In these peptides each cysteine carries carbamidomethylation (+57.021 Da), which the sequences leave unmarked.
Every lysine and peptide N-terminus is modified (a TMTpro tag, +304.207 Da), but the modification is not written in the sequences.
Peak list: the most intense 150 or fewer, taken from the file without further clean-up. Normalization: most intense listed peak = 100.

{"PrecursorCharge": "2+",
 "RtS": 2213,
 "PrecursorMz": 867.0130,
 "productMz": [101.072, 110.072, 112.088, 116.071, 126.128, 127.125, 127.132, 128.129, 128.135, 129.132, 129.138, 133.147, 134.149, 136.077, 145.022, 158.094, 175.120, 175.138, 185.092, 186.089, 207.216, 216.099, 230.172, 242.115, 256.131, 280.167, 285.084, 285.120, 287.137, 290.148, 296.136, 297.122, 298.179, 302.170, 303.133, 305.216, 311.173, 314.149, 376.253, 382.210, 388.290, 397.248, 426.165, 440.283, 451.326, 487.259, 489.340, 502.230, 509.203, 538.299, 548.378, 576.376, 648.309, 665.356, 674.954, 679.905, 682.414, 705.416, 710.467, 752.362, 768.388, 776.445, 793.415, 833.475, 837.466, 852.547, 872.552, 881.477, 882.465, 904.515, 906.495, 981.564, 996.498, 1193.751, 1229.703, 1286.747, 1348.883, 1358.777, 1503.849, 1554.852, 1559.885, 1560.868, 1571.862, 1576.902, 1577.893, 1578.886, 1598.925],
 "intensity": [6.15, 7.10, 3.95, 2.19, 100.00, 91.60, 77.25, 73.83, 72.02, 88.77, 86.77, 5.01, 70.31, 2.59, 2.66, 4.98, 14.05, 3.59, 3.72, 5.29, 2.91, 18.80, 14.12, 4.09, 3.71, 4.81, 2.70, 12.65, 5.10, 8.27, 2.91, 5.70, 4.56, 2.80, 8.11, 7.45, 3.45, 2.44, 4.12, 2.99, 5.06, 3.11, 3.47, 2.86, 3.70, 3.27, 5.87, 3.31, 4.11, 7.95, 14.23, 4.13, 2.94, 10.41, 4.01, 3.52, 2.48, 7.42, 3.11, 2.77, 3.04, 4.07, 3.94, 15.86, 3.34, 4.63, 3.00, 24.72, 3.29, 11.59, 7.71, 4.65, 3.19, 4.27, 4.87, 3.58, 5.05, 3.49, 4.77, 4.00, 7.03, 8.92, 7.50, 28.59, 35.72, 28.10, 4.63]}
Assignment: KDLTEYLSR, probable, 90%
PTMs: only the fixed ones
Elemental formula: C65[13C]14H131N15[15N]4O23
Explained intensity: 63%
Bonds covered: 6 of 8
Protein: Heterogeneous nuclear ribonucleoprotein D-like (Hnrnpdl, Q9Z130)
Location: 43-51
Protein's organism: Mus musculus
Neutral mass: 1732.011 Da
Residues whose order the peaks leave open: T4-E5, L7-S8
Fragment matches:
imm. R-NH3	112.09
tag reporter	126.13
tag reporter	127.13
tag reporter	127.13
tag reporter	128.13
tag reporter	128.14
tag reporter	129.13
tag reporter	129.14
tag reporter	133.15
tag reporter	134.15
imm. Y	136.08
y1-NH3	158.09
y1	175.12
intact tag	305.22
y4	538.30
b6^2	679.91
y6	768.39
b2	852.55
y7	881.48
y8	996.50
b6	1358.78
Likely interfering peptide: AISEAGAPPGSAGPLLLQPQQHR/3 at m/z 867.15, with b2 489.34, b4 705.42, b5 776.45, b6 833.48, y7 906.50

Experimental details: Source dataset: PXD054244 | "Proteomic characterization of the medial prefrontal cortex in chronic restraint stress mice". Taxon: Mus musculus. Sample conditions: material: medial prefrontal cortex. The protease used was trypsin. Instrument of acquisition: Orbitrap Fusion Lumos.